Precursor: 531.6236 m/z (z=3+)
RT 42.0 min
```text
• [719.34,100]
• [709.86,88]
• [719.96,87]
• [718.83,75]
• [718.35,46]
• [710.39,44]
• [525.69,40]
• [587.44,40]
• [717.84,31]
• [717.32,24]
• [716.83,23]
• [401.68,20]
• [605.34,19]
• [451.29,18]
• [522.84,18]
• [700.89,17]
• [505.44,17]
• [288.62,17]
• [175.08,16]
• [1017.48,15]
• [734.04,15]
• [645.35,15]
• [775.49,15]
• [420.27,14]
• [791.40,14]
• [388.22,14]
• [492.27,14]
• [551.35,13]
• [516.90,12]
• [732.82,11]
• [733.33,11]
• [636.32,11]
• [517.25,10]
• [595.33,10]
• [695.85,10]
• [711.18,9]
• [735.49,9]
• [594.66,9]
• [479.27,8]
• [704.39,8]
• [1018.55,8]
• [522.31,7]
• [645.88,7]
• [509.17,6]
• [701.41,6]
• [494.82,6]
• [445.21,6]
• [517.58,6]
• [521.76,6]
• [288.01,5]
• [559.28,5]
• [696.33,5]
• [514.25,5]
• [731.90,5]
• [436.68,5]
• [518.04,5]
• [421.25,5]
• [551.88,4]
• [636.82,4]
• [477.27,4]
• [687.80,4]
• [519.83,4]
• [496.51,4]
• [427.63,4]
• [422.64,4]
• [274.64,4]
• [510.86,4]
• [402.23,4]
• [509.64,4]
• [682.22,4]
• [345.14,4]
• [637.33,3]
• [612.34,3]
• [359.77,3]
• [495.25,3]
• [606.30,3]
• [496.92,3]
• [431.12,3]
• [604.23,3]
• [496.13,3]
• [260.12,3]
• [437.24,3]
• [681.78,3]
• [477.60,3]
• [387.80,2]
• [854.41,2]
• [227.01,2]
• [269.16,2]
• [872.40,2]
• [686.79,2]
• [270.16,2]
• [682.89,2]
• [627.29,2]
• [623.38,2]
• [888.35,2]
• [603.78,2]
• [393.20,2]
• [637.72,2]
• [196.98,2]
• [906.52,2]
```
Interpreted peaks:
* 175.08 = y1
* 288.62 = b2^2
* 401.68 = b4^2
* 420.27 = b1
* 421.25 = b1 isotope
* 445.21 = b5^2
* 492.27 = y4
* 494.82 = b6^2
* 525.69 = prec-18^3
* 551.35 = b7^2
* 559.28 = b2-17
* 587.44 = y10^2
* 605.34 = y5
* 606.30 = y5 isotope
* 636.32 = b9-18^2
* 645.35 = a3 or b9^2
* 700.89 = b10-18^2
* 704.39 = y6
* 709.86 = b10^2
* 791.40 = y7
* 1017.48 = y9
* 1018.55 = y9 isotope
Peptide call: (+304.21)-DRPESVISTER
ID confidence: 0.99
Modified residues: a TMTpro tag on the N-terminus | Mass error: -0.0 ppm | Matched intensity: 32% | Bonds covered: 7 of 10 | From protein: HTH tetR-type domain-containing protein (KY5_8059c, A0A291QNE1) | Measured neutral mass: 1591.849 Da | Order not fixed by the main ion series: P3-E4, S8-E10

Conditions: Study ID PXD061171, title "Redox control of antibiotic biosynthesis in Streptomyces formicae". The sample comes from Streptomyces formicae. Experimental condition: material: whole-cell biomass; medium: SFM agar; time: 5 days growth. Proteolysis: trypsin. For these measurements the instrument was Orbitrap Eclipse and fragmentation was done by CID. The fragment scans are low resolution (about ±0.5 m/z).